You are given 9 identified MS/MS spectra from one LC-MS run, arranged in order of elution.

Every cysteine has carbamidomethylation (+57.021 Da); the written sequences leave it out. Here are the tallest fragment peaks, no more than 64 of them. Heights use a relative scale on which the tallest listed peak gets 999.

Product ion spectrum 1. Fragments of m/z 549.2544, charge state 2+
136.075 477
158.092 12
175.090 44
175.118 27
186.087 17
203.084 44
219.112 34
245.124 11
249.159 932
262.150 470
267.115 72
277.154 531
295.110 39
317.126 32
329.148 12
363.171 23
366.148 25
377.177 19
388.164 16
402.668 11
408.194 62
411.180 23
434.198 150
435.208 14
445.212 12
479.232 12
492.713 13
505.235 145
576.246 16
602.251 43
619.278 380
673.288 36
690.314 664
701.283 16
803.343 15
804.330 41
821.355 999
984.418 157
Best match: LYMANAGDSR - 0.99
Matched intensity: 98%
Order not shown by the fragments: none
Peaks accounted for: 821.355 -> y8, 249.159 -> a2, 690.314 -> y7, 277.154 -> b2, 136.075 -> imm Y, 262.150 -> y2, 619.278 -> y6, 984.418 -> y9, 434.198 -> y4, 505.235 -> y5, 267.115 -> int YM-CO, 408.194 -> b3, 175.090 -> int MA-CO, 203.084 -> int MA, 602.251 -> y6-NH3, 804.330 -> y8-NH3, 295.110 -> int YM, 673.288 -> y7-NH3, 317.126 -> int MAN, 175.118 -> y1, 366.148 -> int YMA, 411.180 -> y8^2, 377.177 -> y3, 186.087 -> int AN, 388.164 -> int MANA, 576.246 -> b5-NH3, 803.343 -> y8-H2O, 492.713 -> y9^2, 158.092 -> y1-NH3, 479.232 -> b4, 245.124 -> y2-NH3, 402.668 -> y8-NH3^2

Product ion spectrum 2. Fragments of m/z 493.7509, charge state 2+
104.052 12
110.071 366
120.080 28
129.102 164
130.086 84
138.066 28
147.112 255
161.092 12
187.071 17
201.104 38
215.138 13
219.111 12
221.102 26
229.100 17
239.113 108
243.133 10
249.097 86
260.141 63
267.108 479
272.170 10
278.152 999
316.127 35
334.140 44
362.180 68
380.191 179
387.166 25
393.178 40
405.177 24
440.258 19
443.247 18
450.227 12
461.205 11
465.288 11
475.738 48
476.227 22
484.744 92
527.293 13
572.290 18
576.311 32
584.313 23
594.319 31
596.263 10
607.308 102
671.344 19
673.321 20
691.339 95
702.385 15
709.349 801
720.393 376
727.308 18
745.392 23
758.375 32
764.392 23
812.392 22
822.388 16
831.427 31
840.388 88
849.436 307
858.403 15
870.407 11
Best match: HEILTDMK - 0.99
Matched intensity: 88%
Order not shown by the fragments: L4-T5
Peaks accounted for: 278.152 -> y2, 709.349 -> b6, 267.108 -> b2, 720.393 -> y6, 110.071 -> imm H, 849.436 -> y7, 147.112 -> y1, 380.191 -> b3, 129.102 -> y1-H2O, 239.113 -> a2, 607.308 -> y5, 691.339 -> b6-H2O, 484.744 -> precursor-H2O^2, 840.388 -> b7, 249.097 -> b2-H2O, 130.086 -> y1-NH3, 362.180 -> b3-H2O, 260.141 -> y2-H2O, 393.178 -> y3, 576.311 -> b5-H2O, 594.319 -> b5, 831.427 -> y7-H2O, 812.392 -> a7, 443.247 -> int ILTD, 702.385 -> y6-H2O, 215.138 -> int LT, 104.052 -> imm M, 461.205 -> int LTDM, 243.133 -> int EI

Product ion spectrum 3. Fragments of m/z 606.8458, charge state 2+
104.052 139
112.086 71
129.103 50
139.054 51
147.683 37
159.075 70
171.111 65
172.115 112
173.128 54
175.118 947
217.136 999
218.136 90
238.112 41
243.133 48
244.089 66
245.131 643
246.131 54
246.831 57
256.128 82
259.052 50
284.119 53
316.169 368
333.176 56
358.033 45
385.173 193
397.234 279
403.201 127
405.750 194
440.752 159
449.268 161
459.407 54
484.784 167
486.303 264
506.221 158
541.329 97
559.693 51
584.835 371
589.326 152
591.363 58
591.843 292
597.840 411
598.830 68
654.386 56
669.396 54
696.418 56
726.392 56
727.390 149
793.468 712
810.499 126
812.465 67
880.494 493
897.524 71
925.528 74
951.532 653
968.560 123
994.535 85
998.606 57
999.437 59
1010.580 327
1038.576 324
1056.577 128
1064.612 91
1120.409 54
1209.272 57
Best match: MLASPARPTLR - 0.99
Matched intensity: 73%
Order not shown by the fragments: P5-R7, P8-L10
Peaks accounted for: 217.136 -> a2, 175.118 -> y1, 793.468 -> y7-NH3, 951.532 -> y9-NH3, 245.131 -> b2, 880.494 -> y8-NH3, 597.840 -> precursor-H2O^2, 316.169 -> b3, 1010.580 -> a10, 1038.576 -> b10, 397.234 -> y7-NH3^2, 486.303 -> y4, 405.750 -> y7^2, 484.784 -> y9^2, 449.268 -> y8^2, 440.752 -> y8-NH3^2, 727.390 -> b7, 104.052 -> imm M, 403.201 -> b4, 810.499 -> y7, 968.560 -> y9, 541.329 -> y10^2, 1064.612 -> y10-NH3, 256.128 -> int ASP, 897.524 -> y8, 112.086 -> imm R-NH3, 159.075 -> int AS, 696.418 -> y6-NH3, 246.131 -> b2 13C

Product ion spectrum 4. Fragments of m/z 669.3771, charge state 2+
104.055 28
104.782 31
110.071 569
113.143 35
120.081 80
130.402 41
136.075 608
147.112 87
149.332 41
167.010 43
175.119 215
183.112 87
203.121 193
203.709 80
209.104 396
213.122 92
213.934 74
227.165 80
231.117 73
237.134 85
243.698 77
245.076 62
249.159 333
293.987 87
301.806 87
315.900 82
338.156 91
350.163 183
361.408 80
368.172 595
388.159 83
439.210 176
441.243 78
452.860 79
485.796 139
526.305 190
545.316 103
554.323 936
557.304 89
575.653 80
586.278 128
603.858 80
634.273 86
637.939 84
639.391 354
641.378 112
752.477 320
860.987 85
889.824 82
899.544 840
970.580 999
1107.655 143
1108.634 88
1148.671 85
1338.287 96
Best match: MVHAFLIHTLR - 0.99
Matched intensity: 66%
Order not shown by the fragments: H8-L10
Peaks accounted for: 970.580 -> y8, 554.323 -> y9^2, 899.544 -> y7, 368.172 -> b3, 110.071 -> imm H, 209.104 -> int HA, 639.391 -> y5, 752.477 -> y6, 175.119 -> y1, 203.121 -> a2, 526.305 -> y4, 350.163 -> b3-H2O, 439.210 -> b4, 485.796 -> y8^2, 586.278 -> b5, 545.316 -> y9-H2O^2, 237.134 -> int VH, 603.858 -> y10^2, 120.081 -> imm F, 231.117 -> b2, 104.055 -> imm M

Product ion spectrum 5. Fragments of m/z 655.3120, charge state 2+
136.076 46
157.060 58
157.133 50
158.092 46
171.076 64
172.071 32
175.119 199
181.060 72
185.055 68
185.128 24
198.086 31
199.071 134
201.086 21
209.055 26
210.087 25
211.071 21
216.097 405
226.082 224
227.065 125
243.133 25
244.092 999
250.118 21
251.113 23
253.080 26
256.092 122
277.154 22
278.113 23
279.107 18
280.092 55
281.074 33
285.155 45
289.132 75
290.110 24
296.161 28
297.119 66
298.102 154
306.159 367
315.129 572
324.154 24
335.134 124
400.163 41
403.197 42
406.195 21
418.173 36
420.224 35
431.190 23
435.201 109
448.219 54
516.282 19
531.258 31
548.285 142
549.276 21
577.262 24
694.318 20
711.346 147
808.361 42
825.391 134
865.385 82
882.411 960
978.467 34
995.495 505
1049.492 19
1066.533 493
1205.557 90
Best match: NEALGNYLEMR - 0.99
Matched intensity: 85%
Order not shown by the fragments: N1-E2
Peaks accounted for: 244.092 -> b2, 882.411 -> y7, 315.129 -> b3, 995.495 -> y8, 1066.533 -> y9, 216.097 -> a2, 306.159 -> y2, 226.082 -> b2-H2O, 175.119 -> y1, 298.102 -> b3-NH3, 711.346 -> y5, 548.285 -> y4, 825.391 -> y6, 227.065 -> b2-NH3, 335.134 -> int GNY, 435.201 -> y3, 865.385 -> y7-NH3, 289.132 -> y2-NH3, 297.119 -> b3-H2O, 448.219 -> int LGNY, 157.133 -> int AL-CO, 158.092 -> y1-NH3, 136.076 -> imm Y, 285.155 -> int LGN, 808.361 -> y6-NH3, 418.173 -> y3-NH3, 978.467 -> y8-NH3, 172.071 -> int GN, 531.258 -> y4-NH3, 243.133 -> int LE, 185.128 -> int AL, 278.113 -> int NY, 277.154 -> int YL, 250.118 -> int NY-CO, 406.195 -> int YLE, 201.086 -> int EA, 694.318 -> y5-NH3

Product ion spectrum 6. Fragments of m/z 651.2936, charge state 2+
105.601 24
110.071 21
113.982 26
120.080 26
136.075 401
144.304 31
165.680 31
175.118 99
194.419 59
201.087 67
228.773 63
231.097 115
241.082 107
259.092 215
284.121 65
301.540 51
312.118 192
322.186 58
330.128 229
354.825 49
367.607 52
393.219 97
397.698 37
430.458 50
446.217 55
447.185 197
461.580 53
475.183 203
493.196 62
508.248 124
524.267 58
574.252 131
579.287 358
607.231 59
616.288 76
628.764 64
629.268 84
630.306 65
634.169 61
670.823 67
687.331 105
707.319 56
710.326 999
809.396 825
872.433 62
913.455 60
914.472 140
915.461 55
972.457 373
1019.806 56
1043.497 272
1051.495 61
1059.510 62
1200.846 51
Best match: EEAYVMADAFR - 0.99
Matched intensity: 70%
Order not shown by the fragments: none
Peaks accounted for: 710.326 -> y6, 809.396 -> y7, 136.075 -> imm Y, 972.457 -> y8, 579.287 -> y5, 1043.497 -> y9, 330.128 -> b3, 259.092 -> b2, 475.183 -> b4-H2O, 312.118 -> b3-H2O, 574.252 -> b5-H2O, 508.248 -> y4, 231.097 -> a2, 241.082 -> b2-H2O, 175.118 -> y1, 393.219 -> y3, 201.087 -> int EA, 493.196 -> b4, 322.186 -> y2, 120.080 -> imm F

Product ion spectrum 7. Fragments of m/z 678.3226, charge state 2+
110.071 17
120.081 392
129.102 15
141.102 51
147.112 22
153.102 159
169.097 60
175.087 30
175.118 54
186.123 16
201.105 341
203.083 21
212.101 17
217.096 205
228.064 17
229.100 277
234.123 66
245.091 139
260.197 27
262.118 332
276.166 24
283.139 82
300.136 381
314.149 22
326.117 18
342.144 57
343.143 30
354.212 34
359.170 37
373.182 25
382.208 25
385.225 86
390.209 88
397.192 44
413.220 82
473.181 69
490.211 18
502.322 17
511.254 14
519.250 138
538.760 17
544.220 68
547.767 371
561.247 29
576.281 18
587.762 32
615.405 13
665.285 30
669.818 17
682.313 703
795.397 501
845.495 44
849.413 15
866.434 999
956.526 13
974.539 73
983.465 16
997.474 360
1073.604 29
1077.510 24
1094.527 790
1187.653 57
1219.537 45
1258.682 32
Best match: FNPMAIYENTR - 0.99
Matched intensity: 83%
Order not shown by the fragments: F1-N2
Peaks accounted for: 866.434 -> y7, 1094.527 -> y9, 682.313 -> y5, 795.397 -> y6, 120.081 -> imm F, 300.136 -> int PMA, 547.767 -> y9^2, 997.474 -> y8, 201.105 -> int PM-CO, 262.118 -> b2, 229.100 -> int PM, 245.091 -> b2-NH3, 519.250 -> y4, 390.209 -> y3, 413.220 -> int PMAI, 473.181 -> b4-NH3, 544.220 -> b5-NH3, 234.123 -> a2, 342.144 -> b3-NH3, 175.118 -> y1, 359.170 -> b3, 665.285 -> y5-NH3, 343.143 -> int NPM, 561.247 -> b5, 373.182 -> y3-NH3, 276.166 -> y2, 203.083 -> int MA, 576.281 -> int PMAIY, 490.211 -> b4, 538.760 -> y9-H2O^2, 212.101 -> int NP, 849.413 -> y7-NH3

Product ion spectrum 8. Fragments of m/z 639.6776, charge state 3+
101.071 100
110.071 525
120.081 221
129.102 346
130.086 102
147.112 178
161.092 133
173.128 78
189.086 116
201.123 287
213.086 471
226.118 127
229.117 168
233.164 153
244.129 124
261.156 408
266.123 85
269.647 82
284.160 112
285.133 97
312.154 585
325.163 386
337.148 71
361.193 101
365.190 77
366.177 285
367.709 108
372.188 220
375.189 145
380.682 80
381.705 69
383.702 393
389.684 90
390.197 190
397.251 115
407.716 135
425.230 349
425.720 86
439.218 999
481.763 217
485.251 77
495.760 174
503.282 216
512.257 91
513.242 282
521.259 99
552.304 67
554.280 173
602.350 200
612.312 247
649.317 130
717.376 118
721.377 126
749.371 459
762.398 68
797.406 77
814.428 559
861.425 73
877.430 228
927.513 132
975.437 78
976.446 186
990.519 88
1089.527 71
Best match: VEHFVHQILPDVLENK - 0.99
Matched intensity: 73%
Order not shown by the fragments: V1-E2
Peaks accounted for: 439.218 -> b7^2, 312.154 -> int PDV, 814.428 -> y7, 110.071 -> imm H, 213.086 -> int PD, 749.371 -> b6, 261.156 -> y2, 129.102 -> y1-H2O, 201.123 -> a2, 366.177 -> b3, 513.242 -> b4, 612.312 -> b5, 877.430 -> b7, 120.081 -> imm F, 372.188 -> y3-H2O, 503.282 -> y4, 602.350 -> y5, 390.197 -> y3, 147.112 -> y1, 495.760 -> b8^2, 554.280 -> int PDVLE, 229.117 -> b2, 375.189 -> b6^2, 407.716 -> y7^2, 927.513 -> y8, 721.377 -> a6, 244.129 -> y2-NH3, 717.376 -> y6, 130.086 -> y1-NH3, 101.071 -> imm Q, 521.259 -> int HFVH, 285.133 -> int HF, 512.257 -> int FVHQ, 990.519 -> b8, 266.123 -> int HQ, 797.406 -> y7-NH3, 365.190 -> int VHQ, 485.251 -> a4, 552.304 -> b9^2

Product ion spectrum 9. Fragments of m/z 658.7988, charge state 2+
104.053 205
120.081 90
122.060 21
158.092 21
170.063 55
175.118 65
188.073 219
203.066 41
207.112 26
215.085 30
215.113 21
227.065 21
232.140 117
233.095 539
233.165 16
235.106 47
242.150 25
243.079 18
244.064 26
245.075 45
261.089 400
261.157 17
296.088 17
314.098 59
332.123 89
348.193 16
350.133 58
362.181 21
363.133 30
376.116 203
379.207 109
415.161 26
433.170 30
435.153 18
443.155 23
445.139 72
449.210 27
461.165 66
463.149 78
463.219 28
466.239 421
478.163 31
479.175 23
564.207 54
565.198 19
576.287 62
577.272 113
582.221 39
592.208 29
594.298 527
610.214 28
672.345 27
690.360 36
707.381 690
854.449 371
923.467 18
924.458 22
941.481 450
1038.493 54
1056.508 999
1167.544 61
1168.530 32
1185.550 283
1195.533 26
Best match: MEDSFLQSFGR - 0.99
Matched intensity: 90%
Order not shown by the fragments: none
Peaks accounted for: 1056.508 -> y9, 707.381 -> y6, 233.095 -> a2, 594.298 -> y5, 941.481 -> y8, 466.239 -> y4, 261.089 -> b2, 854.449 -> y7, 1185.550 -> y10, 104.053 -> imm M, 376.116 -> b3, 232.140 -> y2, 577.272 -> y5-NH3, 379.207 -> y3, 120.081 -> imm F, 332.123 -> int DSF-H2O, 463.149 -> b4, 445.139 -> b4-H2O, 175.118 -> y1, 576.287 -> y5-H2O, 1167.544 -> y10-H2O, 350.133 -> int DSF, 1038.493 -> y9-H2O, 235.106 -> int SF, 245.075 -> int ED, 203.066 -> int DS, 582.221 -> a5, 690.360 -> y6-NH3, 1168.530 -> y10-NH3, 592.208 -> b5-H2O, 610.214 -> b5, 463.219 -> int DSFL, 449.210 -> y4-NH3, 207.112 -> int SF-CO, 242.150 -> int LQ, 479.175 -> int EDSF, 924.458 -> y8-NH3, 227.065 -> int ED-H2O, 362.181 -> y3-NH3, 158.092 -> y1-NH3, 215.113 -> y2-NH3, 243.079 -> b2-H2O, 923.467 -> y8-H2O, 435.153 -> a4, 261.157 -> int FL, 348.193 -> int SFL, 233.165 -> int FL-CO

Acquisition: Recorded for this sample: run type: standard. Fragmentation mode: HCD. Origin: chemical peptide synthesis.